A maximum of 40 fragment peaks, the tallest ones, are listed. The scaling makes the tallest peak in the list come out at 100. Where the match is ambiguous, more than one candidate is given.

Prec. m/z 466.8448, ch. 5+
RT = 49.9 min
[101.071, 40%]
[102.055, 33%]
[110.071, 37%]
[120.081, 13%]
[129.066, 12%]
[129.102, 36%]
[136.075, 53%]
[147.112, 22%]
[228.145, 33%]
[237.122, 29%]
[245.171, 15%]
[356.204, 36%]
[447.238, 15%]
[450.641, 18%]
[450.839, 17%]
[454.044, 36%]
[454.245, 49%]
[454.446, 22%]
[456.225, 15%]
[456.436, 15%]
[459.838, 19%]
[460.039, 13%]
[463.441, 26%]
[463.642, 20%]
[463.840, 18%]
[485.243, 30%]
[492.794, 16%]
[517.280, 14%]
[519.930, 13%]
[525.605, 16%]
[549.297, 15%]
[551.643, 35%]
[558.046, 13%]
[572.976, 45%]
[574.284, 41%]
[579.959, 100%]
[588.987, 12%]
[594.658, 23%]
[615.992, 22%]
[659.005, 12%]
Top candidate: unidentified

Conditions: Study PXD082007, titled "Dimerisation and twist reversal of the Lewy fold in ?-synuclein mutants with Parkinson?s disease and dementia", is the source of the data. This one is from Homo sapiens. Recorded for this sample: material: brain; extract: sarkosyl-insoluble fraction; clinical group: Parkinson's disease; method: label-free LC-MS/MS, Q Exactive Plus. The digestion used trypsin. Tandem mass spectra were obtained by HCD.